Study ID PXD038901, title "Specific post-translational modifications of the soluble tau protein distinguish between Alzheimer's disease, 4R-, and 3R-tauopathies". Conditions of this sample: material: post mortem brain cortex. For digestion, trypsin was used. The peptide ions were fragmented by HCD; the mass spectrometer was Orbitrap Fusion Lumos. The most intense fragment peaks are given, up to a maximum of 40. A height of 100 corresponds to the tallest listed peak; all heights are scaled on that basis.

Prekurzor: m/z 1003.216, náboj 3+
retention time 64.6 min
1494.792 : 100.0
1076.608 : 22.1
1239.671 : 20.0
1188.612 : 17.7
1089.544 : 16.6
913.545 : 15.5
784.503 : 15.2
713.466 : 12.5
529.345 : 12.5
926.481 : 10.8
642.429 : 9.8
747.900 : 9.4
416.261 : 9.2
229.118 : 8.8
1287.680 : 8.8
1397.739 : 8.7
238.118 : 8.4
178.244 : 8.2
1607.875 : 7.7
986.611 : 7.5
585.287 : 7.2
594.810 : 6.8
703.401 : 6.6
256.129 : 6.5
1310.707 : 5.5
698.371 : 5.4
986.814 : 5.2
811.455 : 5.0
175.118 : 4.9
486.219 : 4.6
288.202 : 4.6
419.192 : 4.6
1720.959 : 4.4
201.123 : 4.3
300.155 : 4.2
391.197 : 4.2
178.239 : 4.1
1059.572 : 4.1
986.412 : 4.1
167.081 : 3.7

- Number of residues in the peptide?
  It contains 27 residues.

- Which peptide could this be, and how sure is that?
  {"VEAEGVLLDYVVLLPSAYYEAALLQLR": "very high, 99%"}

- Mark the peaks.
  m/z 175.118: y1
m/z 288.202: y2
m/z 416.261: y3
m/z 529.345: y4
m/z 642.429: y5
m/z 713.466: y6
m/z 784.503: y7
m/z 913.545: y8
m/z 1076.608: y9
m/z 1239.671: y10
m/z 1310.707: y11
m/z 1397.739: y12
m/z 1494.792: y13
m/z 747.900: y13 2+
m/z 1607.875: y14
m/z 1720.959: y15
m/z 229.118: b2
m/z 300.155: b3
m/z 486.219: b5
m/z 585.287: b6
m/z 698.371: b7
m/z 811.455: b8
m/z 926.481: b9
m/z 1089.544: b10
m/z 1188.612: b11
m/z 1287.680: b12
m/z 1059.572: y9-NH3
m/z 201.123: a2
m/z 238.118: internal-PSA-H2O
m/z 256.129: internal-PSA
m/z 419.192: internal-PSAY

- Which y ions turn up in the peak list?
  y1, y2, y3, y4, y5, y6, y7, y8, y9, y10, y11, y12, y13, y14 and y15.